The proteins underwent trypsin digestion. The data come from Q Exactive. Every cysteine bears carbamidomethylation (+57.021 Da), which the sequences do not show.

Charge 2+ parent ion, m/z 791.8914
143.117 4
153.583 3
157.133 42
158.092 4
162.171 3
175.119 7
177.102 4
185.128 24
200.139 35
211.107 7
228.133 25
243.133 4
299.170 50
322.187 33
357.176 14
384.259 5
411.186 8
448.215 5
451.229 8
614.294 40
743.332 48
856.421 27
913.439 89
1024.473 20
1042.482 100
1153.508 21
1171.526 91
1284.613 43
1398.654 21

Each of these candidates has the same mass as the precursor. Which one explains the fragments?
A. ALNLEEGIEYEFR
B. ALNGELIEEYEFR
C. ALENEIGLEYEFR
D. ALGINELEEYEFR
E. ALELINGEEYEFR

Answer: A (ALNLEEGIEYEFR). Matched b and y ions by option: 13 for A, 9 for B, 9 for C, 7 for D and 7 for E.

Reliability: very high, 99%
Fragment assignments: 157.133 a2, 158.092 y1-NH3, 175.119 y1, 185.128 b2, 200.139 int LN-CO, 228.133 int LN, 243.133 int LE, 299.170 b3, 322.187 y2, 357.176 int NLE, 448.215 y7-H2O^2, 451.229 y3, 614.294 y4, 743.332 y5, 856.421 y6, 913.439 y7, 1024.473 y8-H2O, 1042.482 y8, 1153.508 y9-H2O, 1171.526 y9, 1284.613 y10, 1398.654 y11